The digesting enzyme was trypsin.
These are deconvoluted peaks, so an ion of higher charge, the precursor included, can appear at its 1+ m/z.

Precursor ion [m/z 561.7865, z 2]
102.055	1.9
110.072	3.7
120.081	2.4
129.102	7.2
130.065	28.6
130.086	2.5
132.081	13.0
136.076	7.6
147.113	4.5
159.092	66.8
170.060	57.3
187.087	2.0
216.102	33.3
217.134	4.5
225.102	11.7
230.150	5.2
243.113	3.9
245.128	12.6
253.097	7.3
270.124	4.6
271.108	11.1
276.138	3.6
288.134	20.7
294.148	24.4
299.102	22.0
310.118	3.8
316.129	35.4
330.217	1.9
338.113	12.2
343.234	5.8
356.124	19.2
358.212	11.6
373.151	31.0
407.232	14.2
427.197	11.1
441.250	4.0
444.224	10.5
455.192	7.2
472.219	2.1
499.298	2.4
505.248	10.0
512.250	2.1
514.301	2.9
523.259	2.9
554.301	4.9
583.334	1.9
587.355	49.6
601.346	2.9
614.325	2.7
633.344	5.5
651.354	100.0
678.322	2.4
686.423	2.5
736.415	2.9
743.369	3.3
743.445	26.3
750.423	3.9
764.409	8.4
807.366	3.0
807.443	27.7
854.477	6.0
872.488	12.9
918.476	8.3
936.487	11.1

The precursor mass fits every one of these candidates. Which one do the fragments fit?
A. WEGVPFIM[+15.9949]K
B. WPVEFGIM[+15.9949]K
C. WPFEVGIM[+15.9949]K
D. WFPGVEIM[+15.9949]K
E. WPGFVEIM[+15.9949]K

A (WEGVPFIM[+15.9949]K).

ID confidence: near certain
Marked peaks: 102.055 = imm(E), 120.081 = imm(F), 129.102 = y1-H2O, 130.086 = y1-NH3, 147.113 = y1, 159.092 = imm(W), 217.134 = internal PF-CO, 230.150 = y2-CH4SO, 245.128 = internal PF, 276.138 = y2-H2O, 288.134 = a2, 294.148 = y2, 316.129 = b2, 343.234 = y3-CH4SO, 358.212 = internal PFI, 373.151 = b3, 407.232 = y3, 444.224 = a4, 472.219 = b4, 505.248 = internal PFIM[+15.9949], 554.301 = y4, 587.355 = y5-CH4SO, 651.354 = y5, 686.423 = y6-CH4SO, 743.445 = y7-CH4SO, 750.423 = y6, 807.443 = y7, 872.488 = y8-CH4SO, 918.476 = y8-H2O, 936.487 = y8